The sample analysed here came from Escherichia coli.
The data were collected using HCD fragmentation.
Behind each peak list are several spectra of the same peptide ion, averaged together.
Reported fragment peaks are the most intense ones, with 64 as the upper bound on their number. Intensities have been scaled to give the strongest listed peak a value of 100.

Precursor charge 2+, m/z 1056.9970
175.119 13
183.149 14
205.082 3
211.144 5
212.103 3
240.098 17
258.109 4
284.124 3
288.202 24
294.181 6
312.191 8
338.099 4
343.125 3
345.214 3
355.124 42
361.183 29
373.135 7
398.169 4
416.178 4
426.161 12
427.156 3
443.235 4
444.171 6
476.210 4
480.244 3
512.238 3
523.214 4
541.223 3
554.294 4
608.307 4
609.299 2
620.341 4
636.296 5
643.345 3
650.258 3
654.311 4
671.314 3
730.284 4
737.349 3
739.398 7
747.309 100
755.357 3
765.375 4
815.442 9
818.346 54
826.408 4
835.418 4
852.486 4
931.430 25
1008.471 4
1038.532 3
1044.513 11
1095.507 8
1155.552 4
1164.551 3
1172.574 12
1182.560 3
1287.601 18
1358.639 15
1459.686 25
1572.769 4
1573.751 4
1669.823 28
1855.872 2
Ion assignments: 175.119 y1+ +R; 361.183 y3+ +GE; 476.210 y4+ +D; 650.258 y5+ +C[+71.0371]; 747.309 y6+ +P; 818.346 y7+ +A; 931.430 y8+ +L; 1044.513 y9+ +L; 1172.574 y10+ +Q; 1287.601 y11+ +D; 1358.639 y12+ +A; 1459.686 y13+ +T; 1572.769 y14+ +I; 1669.823 y15+ +P; 835.418 y15++; 1855.872 y17+ +DA; 258.109 b2+ +EQ; 373.135 b3+ +D; 444.171 b4+ +A; 541.223 b5+ +P; 654.311 b6+ +I; 755.357 b7+ +T; 1182.560 b11+; 730.284 y6-NH3+; 1155.552 y10-NH3+; 671.314 y12-NH3++; 240.098 b2-H2O+; 355.124 b3-H2O+; 426.161 b4-H2O+; 523.214 b5-H2O+; 636.296 b6-H2O+; 737.349 b7-H2O+; 1164.551 b11-H2O+; 416.178 a4+; 183.149 int(PI-CO); 211.144 int(PI); 284.124 int(DAP); 294.181 int(PIT-H2O); 312.191 int(PIT); 1573.751 y14+ isotope
What it could be:
#1 EQDAPITADQLLAPC[+71.0371]DGER 99%
Molecular formula: C87H141N25O34S
Theoretical neutral mass: 2111.9793 Da
Explained intensity: 82%
Protein match: Malate synthase A (aceB, P08997)
Residues: 395-413